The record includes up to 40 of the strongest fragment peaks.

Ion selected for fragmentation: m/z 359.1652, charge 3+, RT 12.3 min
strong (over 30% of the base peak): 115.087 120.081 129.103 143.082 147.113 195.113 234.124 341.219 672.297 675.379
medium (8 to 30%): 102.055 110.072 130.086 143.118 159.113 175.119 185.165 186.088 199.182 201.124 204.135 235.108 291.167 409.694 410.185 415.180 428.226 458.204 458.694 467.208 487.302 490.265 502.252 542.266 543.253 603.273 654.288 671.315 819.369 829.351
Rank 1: AANFEN[+0.9840]HSGK, highly likely, 95%
PTMs: deamidation on N6 | Precursor error: +0.7 ppm | Share of listed intensity explained: 55% | From protein: Vinculin (VCL, P18206) | Position in protein: 630-639 | Protein's organism: Homo sapiens
Interpreted peaks:
| m/z | ion |
|---|---|
| 115.087 | a2 |
| 147.113 | y1 |
| 120.081 | imm F |
| 143.082 | b2 |
| 672.297 | y6 |
| 129.103 | y1-H2O |
| 110.072 | imm H |
| 543.253 | y5 |
| 410.185 | y7(2+) |
| 186.088 | int AN |
| 291.167 | y3 |
| 428.226 | y4 |
| 204.135 | y2 |
| 819.369 | y7 |
| 467.208 | y8(2+) |
| 102.055 | imm E |
| 654.288 | y6-H2O |
| 458.694 | y8-NH3(2+) |
| 130.086 | y1-NH3 |
| 458.204 | y8-H2O(2+) |

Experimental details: Sample organism: Homo sapiens. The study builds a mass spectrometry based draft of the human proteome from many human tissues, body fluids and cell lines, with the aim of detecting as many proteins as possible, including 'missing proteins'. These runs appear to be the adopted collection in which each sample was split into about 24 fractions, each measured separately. Digestion protease: trypsin. The data were collected using HCD fragmentation.